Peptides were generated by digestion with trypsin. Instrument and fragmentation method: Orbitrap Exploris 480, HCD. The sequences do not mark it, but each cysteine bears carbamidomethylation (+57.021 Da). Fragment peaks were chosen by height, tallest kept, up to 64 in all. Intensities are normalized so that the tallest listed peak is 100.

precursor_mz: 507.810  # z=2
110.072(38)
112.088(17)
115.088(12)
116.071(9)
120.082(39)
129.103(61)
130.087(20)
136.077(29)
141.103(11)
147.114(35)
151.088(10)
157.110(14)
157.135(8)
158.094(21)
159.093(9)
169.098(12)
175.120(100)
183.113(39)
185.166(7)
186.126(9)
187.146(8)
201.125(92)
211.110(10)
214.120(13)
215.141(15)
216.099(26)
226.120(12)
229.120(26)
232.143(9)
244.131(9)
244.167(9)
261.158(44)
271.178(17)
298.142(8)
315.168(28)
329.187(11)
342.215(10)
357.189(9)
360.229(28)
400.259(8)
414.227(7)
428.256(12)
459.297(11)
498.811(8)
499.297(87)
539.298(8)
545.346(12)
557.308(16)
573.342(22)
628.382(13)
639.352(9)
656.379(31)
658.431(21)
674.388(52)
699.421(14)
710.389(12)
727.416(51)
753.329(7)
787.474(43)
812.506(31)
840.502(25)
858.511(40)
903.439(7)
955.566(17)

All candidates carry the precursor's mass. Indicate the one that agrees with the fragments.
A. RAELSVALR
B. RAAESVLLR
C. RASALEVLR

Candidate A, RAELSVALR. Count of matched b and y ions: 10 for A, 5 for B and 6 for C.

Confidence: very strong, 99%
What each peak is:
ion	m/z
imm(R-NH3)	112.088
y(1)-H2O	157.110
y(1)-NH3	158.094
y(1)	175.120
y(2)-NH3	271.178
y(3)-NH3	342.215
b(3)	357.189
prec-NH3^2	499.297
b(5)-H2O	539.298
y(5)	545.346
b(5)	557.308
a(6)	628.382
b(6)-NH3	639.352
b(6)	656.379
y(6)	658.431
a(7)	699.421
b(7)-NH3	710.389
b(7)	727.416
y(7)	787.474
a(8)	812.506
b(8)	840.502
y(8)	858.511